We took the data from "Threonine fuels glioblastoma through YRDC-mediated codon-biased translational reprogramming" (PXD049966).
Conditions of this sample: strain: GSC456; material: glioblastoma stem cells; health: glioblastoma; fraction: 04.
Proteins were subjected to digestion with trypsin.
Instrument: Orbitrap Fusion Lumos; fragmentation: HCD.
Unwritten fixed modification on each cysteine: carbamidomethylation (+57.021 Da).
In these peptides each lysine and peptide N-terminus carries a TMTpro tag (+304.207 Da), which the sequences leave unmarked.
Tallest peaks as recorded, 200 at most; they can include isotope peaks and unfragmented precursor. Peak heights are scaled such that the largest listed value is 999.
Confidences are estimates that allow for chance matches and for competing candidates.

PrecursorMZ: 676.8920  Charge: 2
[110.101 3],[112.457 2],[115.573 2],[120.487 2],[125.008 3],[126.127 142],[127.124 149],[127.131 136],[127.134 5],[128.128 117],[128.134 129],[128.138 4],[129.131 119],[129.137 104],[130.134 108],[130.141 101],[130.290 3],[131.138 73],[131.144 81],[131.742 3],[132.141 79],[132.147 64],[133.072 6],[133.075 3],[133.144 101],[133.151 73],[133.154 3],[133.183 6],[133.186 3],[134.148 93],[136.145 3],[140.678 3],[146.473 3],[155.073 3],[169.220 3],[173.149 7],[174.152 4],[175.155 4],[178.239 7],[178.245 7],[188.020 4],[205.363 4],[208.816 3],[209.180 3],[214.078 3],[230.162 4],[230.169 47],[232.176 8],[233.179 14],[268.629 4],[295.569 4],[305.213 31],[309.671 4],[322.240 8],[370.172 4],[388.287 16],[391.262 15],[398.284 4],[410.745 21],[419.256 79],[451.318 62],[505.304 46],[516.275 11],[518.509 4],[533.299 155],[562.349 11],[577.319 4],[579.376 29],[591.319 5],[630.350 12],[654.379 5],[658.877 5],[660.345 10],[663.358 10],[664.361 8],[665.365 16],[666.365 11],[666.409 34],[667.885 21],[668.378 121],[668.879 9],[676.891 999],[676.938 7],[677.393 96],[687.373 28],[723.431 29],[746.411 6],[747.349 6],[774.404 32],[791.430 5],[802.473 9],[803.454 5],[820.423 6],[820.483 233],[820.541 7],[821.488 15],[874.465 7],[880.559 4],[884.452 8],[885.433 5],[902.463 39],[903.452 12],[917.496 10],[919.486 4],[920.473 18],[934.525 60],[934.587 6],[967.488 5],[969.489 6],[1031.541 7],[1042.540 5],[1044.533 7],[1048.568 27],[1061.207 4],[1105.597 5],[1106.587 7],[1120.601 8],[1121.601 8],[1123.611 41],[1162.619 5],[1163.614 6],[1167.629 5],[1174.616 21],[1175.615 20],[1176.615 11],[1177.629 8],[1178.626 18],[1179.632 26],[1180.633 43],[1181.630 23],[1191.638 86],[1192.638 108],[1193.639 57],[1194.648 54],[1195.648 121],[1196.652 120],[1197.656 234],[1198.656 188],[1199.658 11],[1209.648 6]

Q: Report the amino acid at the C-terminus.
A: K, lysine.

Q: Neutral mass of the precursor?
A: From (m/z − 1.00728) × 2 we get 1351.769 Da.

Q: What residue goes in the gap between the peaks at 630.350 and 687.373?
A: The difference is 57.023, which corresponds to glycine (G), residue mass 57.021.

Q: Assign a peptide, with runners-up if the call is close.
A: NNPGSQK (near certain, 99%)

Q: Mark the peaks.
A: 676.891: parent^2+, 820.483: y5, 533.299: b2, 127.124: reporter, 126.127: reporter, 127.131: reporter, 128.134: reporter, 668.378: parent-17^2+, 129.131: reporter, 128.128: reporter, 130.134: reporter, 129.137: reporter, 133.144: reporter, 130.141: reporter, 677.393: parent^2+ iso1, 134.148: reporter, 131.144: reporter, 419.256: b1, 132.141: reporter, 131.138: reporter, 133.151: reporter, 132.147: reporter, 451.318: y1, 934.525: y6, 505.304: a2, 902.463: b6, 666.409: y3, 774.404: b5, 305.213: intact tag, 579.376: y2, 723.431: y4, 687.373: b4, 667.885: parent-18^2+, 410.745: y5^2+, 391.262: a1, 821.488: y5 iso1, 630.350: b3, 516.275: b2-17, 562.349: y2-17, 917.496: y6-17, 802.473: y5-18, 668.879: parent-17^2+ iso1, 884.452: b6-18, 874.465: a6, 746.411: a5, 885.433: b6-17, 803.454: y5-17, 127.134: reporter, 128.138: reporter, 370.172: int(PGSQ), 133.154: reporter

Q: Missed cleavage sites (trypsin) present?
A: None present.

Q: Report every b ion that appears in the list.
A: b1, b2, b3, b4, b5 and b6.

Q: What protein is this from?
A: Phosphorylase b kinase regulatory subunit beta (PHKB, Q93100), residues 422 to 428.

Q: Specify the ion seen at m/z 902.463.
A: Ion b6 is the peak at m/z 902.463: the first 6 residues (NNPGSQ), charge 1+.